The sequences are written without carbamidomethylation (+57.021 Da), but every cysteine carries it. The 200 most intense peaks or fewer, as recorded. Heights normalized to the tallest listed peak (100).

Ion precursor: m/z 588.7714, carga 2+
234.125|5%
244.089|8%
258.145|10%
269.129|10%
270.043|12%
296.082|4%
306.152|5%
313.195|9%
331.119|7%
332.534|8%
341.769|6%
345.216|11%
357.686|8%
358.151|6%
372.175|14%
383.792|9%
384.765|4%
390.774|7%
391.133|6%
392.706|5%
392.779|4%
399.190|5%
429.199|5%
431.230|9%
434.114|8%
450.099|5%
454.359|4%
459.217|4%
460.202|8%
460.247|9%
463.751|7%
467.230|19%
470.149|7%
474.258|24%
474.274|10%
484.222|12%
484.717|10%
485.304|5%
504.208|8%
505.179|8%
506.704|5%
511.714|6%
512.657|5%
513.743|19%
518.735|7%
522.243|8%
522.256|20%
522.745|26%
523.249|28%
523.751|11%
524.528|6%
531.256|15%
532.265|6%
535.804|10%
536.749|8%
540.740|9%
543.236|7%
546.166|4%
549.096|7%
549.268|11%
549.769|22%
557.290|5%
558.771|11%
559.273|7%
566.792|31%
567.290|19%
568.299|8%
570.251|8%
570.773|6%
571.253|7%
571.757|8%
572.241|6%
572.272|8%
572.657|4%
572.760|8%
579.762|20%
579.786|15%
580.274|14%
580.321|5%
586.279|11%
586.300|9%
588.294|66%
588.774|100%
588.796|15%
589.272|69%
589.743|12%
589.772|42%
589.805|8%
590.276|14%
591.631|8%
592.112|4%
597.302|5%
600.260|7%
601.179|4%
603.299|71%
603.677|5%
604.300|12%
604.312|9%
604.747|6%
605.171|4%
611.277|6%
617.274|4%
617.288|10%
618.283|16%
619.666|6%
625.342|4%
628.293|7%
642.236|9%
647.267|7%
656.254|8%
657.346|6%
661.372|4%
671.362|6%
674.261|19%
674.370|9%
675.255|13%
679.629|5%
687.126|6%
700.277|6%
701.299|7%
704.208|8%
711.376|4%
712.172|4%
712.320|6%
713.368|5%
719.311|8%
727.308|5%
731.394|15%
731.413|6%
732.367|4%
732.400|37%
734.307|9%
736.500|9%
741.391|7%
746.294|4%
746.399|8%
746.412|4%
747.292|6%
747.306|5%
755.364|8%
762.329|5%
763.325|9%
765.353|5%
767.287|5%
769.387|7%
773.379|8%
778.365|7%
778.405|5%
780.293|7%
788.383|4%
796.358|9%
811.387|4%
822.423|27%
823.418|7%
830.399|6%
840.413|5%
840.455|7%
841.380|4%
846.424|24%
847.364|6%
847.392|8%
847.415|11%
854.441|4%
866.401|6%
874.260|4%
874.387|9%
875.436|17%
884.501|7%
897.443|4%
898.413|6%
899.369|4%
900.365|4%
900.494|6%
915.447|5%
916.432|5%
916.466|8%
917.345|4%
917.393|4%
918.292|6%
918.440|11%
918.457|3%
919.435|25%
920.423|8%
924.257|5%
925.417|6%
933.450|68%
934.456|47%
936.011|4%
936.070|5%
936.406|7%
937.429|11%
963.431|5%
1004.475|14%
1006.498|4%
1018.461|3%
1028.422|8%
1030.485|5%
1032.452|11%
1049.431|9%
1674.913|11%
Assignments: 345.216 (y3), 474.258 (y4), 603.299 (y5), 731.394 (y6), 846.424 (y7), 933.450 (y8), 467.230 (y8^2), 531.256 (y9^2), 244.089 (b2), 331.119 (b3), 586.279 (y5-17), 357.686 (y6-17^2), 915.447 (y8-18), 916.432 (y8-17), 522.256 (y9-18^2), 522.745 (y9-17^2), 579.762 (p-18^2), 588.774 (p^2), 523.249 (y9-17^2 M+1), 523.751 (y9-17^2 M+2), 589.272 (p^2 M+1), 589.772 (p^2 M+2), 590.276 (p^2 M+3), 604.300 (y5 M+1), 934.456 (y8 M+1)
Call: DQSDKEEGIR 99%
PTMs: none; Elemental formula: C46H77N15O21; Error: -11.5 ppm; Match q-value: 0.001; Residues the ladder does not order: G8-R10

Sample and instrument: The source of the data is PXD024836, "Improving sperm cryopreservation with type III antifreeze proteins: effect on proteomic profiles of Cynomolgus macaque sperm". Sample details: organism: Macaca fascicularis; material: sperm. Proteolytic enzyme: trypsin. Acquisition was done on timsTOF Pro.